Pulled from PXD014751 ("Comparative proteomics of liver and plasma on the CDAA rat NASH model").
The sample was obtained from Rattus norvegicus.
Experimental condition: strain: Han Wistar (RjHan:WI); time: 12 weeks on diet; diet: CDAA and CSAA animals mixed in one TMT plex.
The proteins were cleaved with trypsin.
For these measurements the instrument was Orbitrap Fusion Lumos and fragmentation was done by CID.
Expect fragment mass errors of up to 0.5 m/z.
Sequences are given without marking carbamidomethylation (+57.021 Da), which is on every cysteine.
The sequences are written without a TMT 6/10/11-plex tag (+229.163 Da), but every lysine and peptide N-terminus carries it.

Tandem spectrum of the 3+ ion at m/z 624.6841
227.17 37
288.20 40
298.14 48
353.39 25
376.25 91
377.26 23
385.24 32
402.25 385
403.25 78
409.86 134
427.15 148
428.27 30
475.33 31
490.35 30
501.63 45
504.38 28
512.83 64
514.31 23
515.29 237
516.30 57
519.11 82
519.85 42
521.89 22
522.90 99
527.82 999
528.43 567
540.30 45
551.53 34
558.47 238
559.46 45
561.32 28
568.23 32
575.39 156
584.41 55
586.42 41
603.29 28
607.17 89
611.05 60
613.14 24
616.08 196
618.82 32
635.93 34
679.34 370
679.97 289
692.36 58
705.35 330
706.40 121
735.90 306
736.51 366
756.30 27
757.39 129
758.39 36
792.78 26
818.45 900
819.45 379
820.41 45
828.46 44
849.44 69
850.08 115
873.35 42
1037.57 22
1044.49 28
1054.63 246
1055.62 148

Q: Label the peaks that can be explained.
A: y2 +LR (288.20) | y3 +N (402.25) | y4 +L (515.29) | y6 +EL (757.39) | y7 +A (828.46) | y9 +PE (1054.63) | y9 2+ (527.82) | y10 2+ +L (584.41) | b5 (705.35) | b6 +L (818.45) | b6 2+ (409.86) | b8 +PE (1044.49) | b8 2+ (522.90) | b9 2+ +A (558.47) | b11 2+ +EL (679.34) | b12 2+ +L (735.90) | b14 2+ +NL (849.44) | y3-NH3 (385.24) | y9-NH3 (1037.57) | y10-H2O 2+ (575.39) | b4-H2O (540.30) | y3 M+1 (403.25) | y4 M+1 (516.30) | b5 M+1 (706.40) | y6 M+1 (758.39) | b6 M+1 (819.45) | y9 M+1 (1055.62)

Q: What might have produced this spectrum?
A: AEAGFLPEAELLNLR (0.99)